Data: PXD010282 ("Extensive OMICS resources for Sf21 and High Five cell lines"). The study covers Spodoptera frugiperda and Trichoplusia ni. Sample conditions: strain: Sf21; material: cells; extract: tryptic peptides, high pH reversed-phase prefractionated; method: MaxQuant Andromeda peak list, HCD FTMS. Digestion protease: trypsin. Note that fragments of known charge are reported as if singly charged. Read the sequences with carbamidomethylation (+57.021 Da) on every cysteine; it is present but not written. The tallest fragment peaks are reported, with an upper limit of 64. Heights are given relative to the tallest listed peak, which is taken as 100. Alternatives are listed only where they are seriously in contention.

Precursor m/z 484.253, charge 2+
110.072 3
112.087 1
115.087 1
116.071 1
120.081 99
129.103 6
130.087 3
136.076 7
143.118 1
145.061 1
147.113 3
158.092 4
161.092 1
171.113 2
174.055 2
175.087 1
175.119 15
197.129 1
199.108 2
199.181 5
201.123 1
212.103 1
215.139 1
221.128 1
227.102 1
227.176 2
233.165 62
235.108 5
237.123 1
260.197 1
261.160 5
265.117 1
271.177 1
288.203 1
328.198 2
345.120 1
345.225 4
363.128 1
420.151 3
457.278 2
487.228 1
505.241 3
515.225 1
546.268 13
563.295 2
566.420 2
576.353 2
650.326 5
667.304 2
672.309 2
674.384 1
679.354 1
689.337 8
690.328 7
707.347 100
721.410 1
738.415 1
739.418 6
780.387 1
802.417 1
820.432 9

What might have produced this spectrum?
FIGSW(+31.99)GLR (probable)

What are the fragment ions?
112.09 immonium R-NH3 | 120.08 immonium F | 143.12 internal-IG-CO | 145.06 internal-GS | 158.09 y1-NH3 | 171.11 internal-IG | 175.12 y1 | 233.17 a2 | 261.16 b2 | 271.18 y2-NH3 | 288.20 y2 | 328.20 y3-NH3 | 345.12 internal-GSW(+31.99)-H2O | 345.23 y3 | 363.13 internal-GSW(+31.99) | 420.15 internal-GSW(+31.99)G | 546.27 y4-NH3 | 563.30 y4 | 650.33 y5 | 689.34 y6-H2O | 690.33 y6-NH3 | 707.35 y6 | 802.42 y7-H2O | 820.43 y7